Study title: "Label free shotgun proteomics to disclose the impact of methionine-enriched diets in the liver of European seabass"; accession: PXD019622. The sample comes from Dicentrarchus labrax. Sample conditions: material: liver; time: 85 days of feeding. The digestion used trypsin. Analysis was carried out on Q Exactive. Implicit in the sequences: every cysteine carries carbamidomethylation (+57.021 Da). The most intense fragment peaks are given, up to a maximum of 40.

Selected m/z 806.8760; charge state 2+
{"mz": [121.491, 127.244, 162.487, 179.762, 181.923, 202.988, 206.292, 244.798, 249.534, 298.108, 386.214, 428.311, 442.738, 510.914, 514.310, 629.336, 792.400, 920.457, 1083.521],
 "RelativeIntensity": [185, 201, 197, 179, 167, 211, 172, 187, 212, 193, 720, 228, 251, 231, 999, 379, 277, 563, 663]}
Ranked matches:
1) TGQGWYQYDKPGGR | 90%
Modified residues: none
Formula: C72H101N21O22
Explained intensity: 58%
Backbone bonds with an ion: 6 of 13
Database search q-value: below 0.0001
From protein: Peroxisomal bifunctional enzyme (ehhadh, A0A8C4NT06)
Order not fixed by the main ion series: T1-W5, P11-R14
Interpreted peaks: y4 (386.214), y5 (514.310), y6 (629.336), y7 (792.400), y8 (920.457), y9 (1083.521)